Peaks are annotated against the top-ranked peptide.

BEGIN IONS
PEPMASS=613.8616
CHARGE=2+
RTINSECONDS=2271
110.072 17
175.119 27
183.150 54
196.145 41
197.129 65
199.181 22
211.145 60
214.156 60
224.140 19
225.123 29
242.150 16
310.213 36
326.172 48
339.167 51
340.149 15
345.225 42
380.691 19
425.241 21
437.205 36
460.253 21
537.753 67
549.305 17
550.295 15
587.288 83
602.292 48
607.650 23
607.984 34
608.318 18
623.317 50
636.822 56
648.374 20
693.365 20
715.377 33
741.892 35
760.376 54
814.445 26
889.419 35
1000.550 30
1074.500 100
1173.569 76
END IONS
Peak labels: {"y6": 602.29, "y7": 715.38, "y10": 1000.55, "y1": 175.12, "y8": 814.45, "a2": 199.18}
Matches: {"LISVVLGAPSDR": "very likely, 90%"}
Elemental formula: C54H95N15O17
Monoisotopic mass: 1225.7030 Da
Matched intensity: 12%
Backbone bonds with an ion: 5 of 11
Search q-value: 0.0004
Observed mass: 1225.709 Da
Residues whose order the peaks leave open: S3-V4, G7-D11
Probable co-eluting peptide: QLDPLVVGQEHYDVAR (3+), giving b2 242.15, y3 345.23, y4 460.25, y5 623.32, y6 760.38, y7 889.42, y9 1074.50, y10 1173.57

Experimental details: Digested with trypsin. For these measurements the instrument was Orbitrap Fusion Lumos and fragmentation was done by HCD.